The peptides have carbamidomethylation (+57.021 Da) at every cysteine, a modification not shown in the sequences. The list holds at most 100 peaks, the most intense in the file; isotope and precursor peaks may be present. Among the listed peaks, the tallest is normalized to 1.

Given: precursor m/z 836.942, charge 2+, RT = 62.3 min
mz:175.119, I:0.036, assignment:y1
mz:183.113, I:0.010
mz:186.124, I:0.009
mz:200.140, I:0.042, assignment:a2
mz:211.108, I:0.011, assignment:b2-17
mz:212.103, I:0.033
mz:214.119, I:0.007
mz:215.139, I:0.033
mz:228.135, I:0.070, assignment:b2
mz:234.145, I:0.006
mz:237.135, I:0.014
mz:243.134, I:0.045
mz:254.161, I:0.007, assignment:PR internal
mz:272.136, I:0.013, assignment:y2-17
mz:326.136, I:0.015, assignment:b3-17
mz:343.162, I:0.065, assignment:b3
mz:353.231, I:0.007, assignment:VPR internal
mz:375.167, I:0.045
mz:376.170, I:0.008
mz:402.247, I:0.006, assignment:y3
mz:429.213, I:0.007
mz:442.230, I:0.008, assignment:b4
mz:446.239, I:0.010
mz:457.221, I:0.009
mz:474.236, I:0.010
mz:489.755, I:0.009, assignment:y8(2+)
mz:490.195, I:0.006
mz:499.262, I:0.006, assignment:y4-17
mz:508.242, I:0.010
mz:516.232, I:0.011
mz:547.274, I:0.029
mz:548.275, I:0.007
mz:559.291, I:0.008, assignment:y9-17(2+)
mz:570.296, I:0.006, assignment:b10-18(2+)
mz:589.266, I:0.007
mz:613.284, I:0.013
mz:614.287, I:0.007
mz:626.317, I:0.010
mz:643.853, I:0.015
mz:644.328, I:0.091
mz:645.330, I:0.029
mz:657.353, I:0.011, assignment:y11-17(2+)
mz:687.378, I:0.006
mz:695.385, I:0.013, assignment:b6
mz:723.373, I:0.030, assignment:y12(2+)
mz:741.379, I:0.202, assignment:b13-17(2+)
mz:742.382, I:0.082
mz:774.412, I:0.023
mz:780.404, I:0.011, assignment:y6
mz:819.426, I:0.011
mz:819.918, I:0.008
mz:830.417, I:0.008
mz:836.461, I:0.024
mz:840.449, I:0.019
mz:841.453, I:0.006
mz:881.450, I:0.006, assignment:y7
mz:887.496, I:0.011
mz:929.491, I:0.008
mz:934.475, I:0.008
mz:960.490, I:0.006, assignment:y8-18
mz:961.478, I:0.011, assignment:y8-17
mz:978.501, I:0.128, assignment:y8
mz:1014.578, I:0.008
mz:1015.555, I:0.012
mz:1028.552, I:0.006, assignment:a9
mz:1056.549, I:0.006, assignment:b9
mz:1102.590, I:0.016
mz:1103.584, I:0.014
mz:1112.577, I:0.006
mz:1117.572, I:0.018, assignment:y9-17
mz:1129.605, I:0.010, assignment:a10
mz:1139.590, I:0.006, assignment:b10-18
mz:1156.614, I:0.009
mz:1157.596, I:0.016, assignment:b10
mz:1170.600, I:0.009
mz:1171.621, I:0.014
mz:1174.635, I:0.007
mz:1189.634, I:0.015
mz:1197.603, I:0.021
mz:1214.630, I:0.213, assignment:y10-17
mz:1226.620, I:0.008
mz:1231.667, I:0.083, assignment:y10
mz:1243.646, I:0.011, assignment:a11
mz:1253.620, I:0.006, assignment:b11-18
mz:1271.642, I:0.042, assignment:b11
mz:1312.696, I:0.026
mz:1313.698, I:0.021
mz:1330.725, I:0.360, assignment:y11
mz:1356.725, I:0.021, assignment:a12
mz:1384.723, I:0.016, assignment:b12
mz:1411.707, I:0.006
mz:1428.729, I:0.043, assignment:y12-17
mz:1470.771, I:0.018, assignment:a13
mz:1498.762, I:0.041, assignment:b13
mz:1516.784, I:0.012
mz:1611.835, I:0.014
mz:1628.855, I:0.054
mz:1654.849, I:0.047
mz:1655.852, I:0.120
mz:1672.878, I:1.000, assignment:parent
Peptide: NLDVPRPTYTNLNR - 99%
Formula: C72H117N23O23
Calculated monoisotopic mass: 1671.8693 Da
Bonds covered: 11 of 13
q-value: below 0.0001
Neutral mass: 1671.869 Da
Residues the ladder does not order: N1-L2, P5-R6

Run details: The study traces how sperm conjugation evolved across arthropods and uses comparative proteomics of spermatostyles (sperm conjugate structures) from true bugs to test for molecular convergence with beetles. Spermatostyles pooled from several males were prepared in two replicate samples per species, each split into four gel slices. Protease for the digest: trypsin. MS instrument: Orbitrap Fusion Lumos.